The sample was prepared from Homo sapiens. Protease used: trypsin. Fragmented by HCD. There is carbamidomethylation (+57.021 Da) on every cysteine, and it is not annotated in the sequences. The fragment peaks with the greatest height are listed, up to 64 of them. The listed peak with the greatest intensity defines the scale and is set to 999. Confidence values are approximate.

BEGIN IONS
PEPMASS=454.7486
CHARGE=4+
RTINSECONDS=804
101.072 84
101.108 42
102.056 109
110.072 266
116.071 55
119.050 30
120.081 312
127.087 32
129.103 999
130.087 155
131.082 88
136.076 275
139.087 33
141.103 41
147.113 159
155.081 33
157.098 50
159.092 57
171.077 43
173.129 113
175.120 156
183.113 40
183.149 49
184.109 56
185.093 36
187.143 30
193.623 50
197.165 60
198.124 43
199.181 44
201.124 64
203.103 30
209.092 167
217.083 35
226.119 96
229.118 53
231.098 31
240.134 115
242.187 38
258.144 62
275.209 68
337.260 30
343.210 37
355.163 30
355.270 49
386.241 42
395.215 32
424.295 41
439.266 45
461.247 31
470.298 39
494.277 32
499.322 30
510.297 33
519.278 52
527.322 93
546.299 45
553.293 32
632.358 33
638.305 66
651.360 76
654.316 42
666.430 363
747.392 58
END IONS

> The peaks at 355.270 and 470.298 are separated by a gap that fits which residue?
Subtraction gives 115.028, which matches the residue mass of aspartate (D) (115.027).

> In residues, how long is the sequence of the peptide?
Residues: 16.

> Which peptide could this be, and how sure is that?
KLLDGPSTEKDLDEKK [99%]

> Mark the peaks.
ion	m/z
y1+	147.113
y2+	275.209
y4+	519.278
y5+	632.358
y6+	747.392
y9++	553.293
b2+	242.187
b3+	355.270
b4+	470.298
b5+	527.322
y1-H2O+	129.103
y1-NH3+	130.087
y3-H2O+	386.241
y3-H2O++	193.623
b3-H2O+	337.260
b5-NH3+	510.297
a1+	101.108
a5+	499.322
immonium E	102.056